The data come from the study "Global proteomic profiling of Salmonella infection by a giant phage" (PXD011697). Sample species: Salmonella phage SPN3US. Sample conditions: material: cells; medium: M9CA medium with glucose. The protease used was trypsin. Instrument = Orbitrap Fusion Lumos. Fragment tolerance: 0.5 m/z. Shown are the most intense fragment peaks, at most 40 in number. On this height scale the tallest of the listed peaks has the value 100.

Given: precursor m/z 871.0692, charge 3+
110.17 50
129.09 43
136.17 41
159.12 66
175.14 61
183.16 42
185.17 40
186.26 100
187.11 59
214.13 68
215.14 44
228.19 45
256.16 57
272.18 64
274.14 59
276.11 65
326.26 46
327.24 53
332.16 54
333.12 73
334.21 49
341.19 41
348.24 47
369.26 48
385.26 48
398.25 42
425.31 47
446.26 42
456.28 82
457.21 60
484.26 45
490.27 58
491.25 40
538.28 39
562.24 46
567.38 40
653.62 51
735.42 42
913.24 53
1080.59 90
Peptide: GAVPYAYTANLGQPDEDDYDAIPR [0.90]
PTMs: none
Formula: C115H167N29O41
Error: -0.6 ppm
Observed mass: 2610.186 Da
Order not shown by the fragments: G1-A2, P4-D20
What each peak is: 129.09 b2 | 136.17 Y immonium | 175.14 y1 | 228.19 b3 | 272.18 y2 | 385.26 y3 | 456.28 y4